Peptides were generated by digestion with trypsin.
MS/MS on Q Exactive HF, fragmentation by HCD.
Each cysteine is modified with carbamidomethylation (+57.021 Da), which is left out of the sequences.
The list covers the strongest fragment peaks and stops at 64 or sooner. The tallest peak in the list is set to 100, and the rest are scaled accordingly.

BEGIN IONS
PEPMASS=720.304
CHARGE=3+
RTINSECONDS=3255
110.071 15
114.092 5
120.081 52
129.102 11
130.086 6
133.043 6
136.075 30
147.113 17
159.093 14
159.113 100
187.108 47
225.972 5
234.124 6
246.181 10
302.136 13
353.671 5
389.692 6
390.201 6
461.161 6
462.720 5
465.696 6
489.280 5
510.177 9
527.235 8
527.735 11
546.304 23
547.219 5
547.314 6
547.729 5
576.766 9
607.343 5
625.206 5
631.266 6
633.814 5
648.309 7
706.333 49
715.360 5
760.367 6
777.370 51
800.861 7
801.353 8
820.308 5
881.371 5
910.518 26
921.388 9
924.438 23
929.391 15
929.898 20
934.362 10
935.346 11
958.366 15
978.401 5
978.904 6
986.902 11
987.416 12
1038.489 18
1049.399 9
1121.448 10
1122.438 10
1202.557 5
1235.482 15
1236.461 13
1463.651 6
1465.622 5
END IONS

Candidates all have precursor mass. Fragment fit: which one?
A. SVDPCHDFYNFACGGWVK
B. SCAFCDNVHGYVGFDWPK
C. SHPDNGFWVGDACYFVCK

Answer A: SVDPCHDFYNFACGGWVK. Series b and y, matched ions: 19 for A, 2 for B and 1 for C.

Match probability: 0.90
Peak annotations: 110.07 (imm(H)), 120.08 (imm(F)), 129.10 (y1-H2O+), 130.09 (y1-NH3+), 133.04 (imm(C(cam))), 136.08 (imm(Y)), 147.11 (y1+), 159.09 (imm(W)), 159.11 (a2+), 187.11 (b2+), 246.18 (y2+), 302.14 (b3+), 353.67 (y6++), 461.16 (int CGGW), 462.72 (y8++), 489.28 (y4+), 510.18 (int DPCH), 546.30 (y5+), 706.33 (y6+), 777.37 (y7+), 800.86 (y13++), 820.31 (int PCHDFY), 924.44 (y8+), 929.39 (y15++), 929.90 (y15++ 13C), 958.37 (b8+), 978.40 (y16-NH3++), 978.90 (y16-NH3++ 13C), 986.90 (y16++), 1038.49 (y9+), 1121.45 (b9+), 1235.48 (b10+), 1463.65 (y12+)